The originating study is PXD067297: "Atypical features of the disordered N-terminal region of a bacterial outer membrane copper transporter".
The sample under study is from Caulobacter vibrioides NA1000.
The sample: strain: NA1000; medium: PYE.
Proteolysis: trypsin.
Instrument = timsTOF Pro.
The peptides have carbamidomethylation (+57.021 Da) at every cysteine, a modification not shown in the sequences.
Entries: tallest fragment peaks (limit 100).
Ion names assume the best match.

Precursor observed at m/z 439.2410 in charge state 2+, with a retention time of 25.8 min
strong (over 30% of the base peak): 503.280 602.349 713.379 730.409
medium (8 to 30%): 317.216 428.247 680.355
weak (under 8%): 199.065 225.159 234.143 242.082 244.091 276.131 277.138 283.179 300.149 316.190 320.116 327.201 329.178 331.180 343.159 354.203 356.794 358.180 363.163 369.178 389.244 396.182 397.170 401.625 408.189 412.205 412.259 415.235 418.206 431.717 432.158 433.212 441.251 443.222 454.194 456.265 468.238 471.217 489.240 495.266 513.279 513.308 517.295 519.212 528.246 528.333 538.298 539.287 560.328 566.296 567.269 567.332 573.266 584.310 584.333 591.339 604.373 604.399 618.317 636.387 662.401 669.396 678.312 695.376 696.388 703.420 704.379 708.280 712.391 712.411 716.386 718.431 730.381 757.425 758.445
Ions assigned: 317.216 y3 +GLK, 503.280 y5 +GE, 602.349 y6 +V, 730.409 y7 +Q, 276.131 b2 +FQ, 428.247 y4-18, 584.333 y6-18, 712.391 y7-18, 713.379 y7-17, 358.180 b3-17, 244.091 internal-GEG, 343.159 internal-VGEG
Proposed peptides:
  FQVGEGLK (prob. 95%)
Mods: none
Calculated monoisotopic mass: 876.4705 Da
Mass error: -3.5 ppm
Bonds covered: 4 of 7
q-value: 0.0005
Taxon: Caulobacter vibrioides
Precursor neutral mass: 876.467 Da